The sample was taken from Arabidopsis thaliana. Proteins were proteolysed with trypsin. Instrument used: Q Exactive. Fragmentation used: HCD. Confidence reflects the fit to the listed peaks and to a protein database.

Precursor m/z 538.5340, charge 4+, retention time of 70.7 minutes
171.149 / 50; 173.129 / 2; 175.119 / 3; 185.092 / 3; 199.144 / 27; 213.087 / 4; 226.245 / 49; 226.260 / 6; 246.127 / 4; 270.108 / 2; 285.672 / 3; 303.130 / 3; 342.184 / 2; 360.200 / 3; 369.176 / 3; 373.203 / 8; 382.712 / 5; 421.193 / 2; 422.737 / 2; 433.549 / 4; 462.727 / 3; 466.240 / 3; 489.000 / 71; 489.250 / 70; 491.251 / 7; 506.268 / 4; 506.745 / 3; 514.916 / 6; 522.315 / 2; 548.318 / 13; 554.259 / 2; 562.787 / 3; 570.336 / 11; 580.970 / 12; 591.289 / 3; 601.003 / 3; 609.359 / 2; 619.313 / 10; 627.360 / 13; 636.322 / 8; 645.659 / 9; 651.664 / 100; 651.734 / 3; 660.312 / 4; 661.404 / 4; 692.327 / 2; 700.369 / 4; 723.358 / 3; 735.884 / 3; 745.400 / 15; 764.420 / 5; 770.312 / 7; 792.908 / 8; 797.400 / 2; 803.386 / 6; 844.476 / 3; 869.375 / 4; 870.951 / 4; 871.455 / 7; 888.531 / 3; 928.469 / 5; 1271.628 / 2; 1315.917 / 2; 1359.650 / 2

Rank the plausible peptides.
VVPDGVNAKFLSC[Carbamidomethyl]HGPLANR 0.99

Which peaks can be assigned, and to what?
175.119 (y1), 360.200 (y3), 570.336 (y5), 285.672 (y5^2), 627.360 (y6), 764.420 (y7), 382.712 (y7^2), 462.727 (y8^2), 562.787 (y10^2), 1271.628 (y11), 636.322 (y11^2), 700.369 (y12^2), 735.884 (y13^2), 792.908 (y14^2), 870.951 (y16^2), 580.970 (y16^3), 928.469 (y17^2), 619.313 (y17^3), 651.664 (y18^3), 489.000 (y18^4), 199.144 (b2), 171.149 (a2), 185.092 (int. PD-CO), 213.087 (int. PD), 270.108 (int. PDG), 369.176 (int. VPDG), 554.259 (int. PDGVNA), 489.250 (y18^4 M+1), 871.455 (y16^2 M+1)